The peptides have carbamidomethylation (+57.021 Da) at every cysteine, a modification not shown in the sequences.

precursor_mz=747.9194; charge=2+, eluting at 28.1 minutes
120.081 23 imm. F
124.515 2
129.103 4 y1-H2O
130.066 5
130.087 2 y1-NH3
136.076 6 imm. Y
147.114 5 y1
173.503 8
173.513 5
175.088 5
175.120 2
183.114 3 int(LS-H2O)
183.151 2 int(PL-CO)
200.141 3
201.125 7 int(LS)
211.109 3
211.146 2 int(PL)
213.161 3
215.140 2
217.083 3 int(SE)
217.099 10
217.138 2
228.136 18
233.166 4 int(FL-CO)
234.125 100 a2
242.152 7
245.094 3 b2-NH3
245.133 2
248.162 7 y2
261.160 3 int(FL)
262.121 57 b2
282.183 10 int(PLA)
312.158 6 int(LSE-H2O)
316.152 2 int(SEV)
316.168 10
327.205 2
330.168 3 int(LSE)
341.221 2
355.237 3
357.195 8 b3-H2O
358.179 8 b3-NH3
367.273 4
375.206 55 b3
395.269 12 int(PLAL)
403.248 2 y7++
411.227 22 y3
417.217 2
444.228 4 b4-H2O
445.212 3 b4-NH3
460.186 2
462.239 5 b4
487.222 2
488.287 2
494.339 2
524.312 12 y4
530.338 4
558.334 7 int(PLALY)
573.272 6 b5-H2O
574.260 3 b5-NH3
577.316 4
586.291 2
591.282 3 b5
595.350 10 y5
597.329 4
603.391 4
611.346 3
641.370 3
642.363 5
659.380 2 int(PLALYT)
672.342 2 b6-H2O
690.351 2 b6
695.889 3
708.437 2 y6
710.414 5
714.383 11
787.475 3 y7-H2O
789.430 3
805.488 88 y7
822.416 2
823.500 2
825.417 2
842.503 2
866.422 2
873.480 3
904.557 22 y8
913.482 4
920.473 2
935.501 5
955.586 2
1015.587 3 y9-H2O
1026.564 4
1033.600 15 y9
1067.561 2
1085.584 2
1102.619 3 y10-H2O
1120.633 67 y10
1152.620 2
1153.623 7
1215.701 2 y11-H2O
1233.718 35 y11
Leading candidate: NFLSEVPLALYTK 99%
Modified residues: none
Molecular formula: C71H111N15O20
Calculated mass: 1493.8130 Da
Precursor mass error: +7.5 ppm
Cleavages seen: 11 of 12
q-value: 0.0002
Protein match: Sulfite reductase [NADPH] flavoprotein component (MET10, P39692)
Location: 566-578
Taxon: Saccharomyces cerevisiae
Residues whose order the peaks leave open: N1-F2

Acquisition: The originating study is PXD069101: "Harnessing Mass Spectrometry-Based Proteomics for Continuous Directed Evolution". Sample organism: Saccharomyces cerevisiae. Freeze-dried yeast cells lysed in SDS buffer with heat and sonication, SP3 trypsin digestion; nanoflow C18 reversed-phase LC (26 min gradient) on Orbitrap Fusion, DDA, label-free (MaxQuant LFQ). The sample: method: nano C18 LC, Orbitrap Fusion DDA, label-free. Protein digestion was performed with trypsin. Dissociation method: HCD.